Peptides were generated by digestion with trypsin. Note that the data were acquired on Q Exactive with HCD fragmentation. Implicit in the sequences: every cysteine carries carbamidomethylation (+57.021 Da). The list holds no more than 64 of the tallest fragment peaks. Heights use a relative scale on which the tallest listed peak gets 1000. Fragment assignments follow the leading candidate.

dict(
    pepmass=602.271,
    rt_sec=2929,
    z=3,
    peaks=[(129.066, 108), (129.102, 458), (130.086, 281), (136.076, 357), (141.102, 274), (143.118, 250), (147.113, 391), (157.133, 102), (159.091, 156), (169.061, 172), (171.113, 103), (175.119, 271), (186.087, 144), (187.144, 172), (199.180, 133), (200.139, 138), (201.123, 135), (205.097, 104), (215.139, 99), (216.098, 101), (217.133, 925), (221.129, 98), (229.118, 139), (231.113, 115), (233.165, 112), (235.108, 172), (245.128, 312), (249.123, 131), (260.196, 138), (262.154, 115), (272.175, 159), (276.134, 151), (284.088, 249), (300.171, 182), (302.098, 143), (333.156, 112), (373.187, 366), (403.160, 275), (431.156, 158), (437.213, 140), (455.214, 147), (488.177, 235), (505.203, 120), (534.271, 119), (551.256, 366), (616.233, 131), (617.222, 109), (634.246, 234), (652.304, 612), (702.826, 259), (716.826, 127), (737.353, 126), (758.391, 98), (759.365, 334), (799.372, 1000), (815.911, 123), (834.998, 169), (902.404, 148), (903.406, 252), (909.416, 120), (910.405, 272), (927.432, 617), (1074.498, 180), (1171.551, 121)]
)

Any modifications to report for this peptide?
None to report.

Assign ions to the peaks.
169.061: b2-H2O
276.134: y4^2
284.088: b3-H2O
302.098: b3
333.156: internal-FGQ
373.187: internal-QPF
431.156: b4-H2O
437.213: y3
455.214: y7-H2O^2
488.177: b5-H2O
551.256: y4
616.233: b6-H2O
617.222: b6-NH3
634.246: b6
652.304: y5
799.372: y6
909.416: y7-H2O
910.405: y7-NH3
927.432: y7
1074.498: y8
1171.551: y9

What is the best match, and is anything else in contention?
1) EGDFGQPFQFTNFRD (near certain)

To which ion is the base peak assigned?
mz=799.372; ion=y6; description=the last 6 residues (FTNFRD), charge 1+